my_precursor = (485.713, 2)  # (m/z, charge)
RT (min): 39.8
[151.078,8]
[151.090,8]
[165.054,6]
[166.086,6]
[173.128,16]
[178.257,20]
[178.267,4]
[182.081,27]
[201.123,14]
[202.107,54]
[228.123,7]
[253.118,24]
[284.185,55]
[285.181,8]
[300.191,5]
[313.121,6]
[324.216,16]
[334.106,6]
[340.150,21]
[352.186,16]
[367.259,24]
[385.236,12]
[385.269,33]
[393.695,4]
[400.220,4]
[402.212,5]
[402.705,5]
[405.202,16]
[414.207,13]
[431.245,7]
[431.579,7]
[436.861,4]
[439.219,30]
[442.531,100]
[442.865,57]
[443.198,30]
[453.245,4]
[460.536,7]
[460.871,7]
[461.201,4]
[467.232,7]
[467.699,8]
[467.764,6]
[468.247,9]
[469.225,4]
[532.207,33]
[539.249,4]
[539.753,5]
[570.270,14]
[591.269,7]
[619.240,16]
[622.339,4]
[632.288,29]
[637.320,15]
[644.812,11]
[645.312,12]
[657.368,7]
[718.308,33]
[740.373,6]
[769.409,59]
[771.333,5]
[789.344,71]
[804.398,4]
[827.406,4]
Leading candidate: GEM[+15.9949]PTSVAY - 0.99
Chemical formula: C41H63N9O16S; Cleavages seen: 5 of 8; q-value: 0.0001; Neutral mass: 969.411 Da; Stretches of unproven order: G1-M3, P4-T5
Fragment annotation:
182.081 → y1
253.118 → y2
334.106 → b3
352.186 → y3
439.219 → y4
532.207 → b5
619.240 → b6
637.320 → y6
718.308 → b7
771.333 → b8-H2O
789.344 → b8

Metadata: Organism(s): Homo sapiens. The sample: material: brain tumor tissue; clinical group: medulloblastoma; extract: HLA class I immunoprecipitation (W6/32). The workflow contained no protease digestion step. The fragmentation method was CID, and the measurements were made on Orbitrap Fusion Lumos.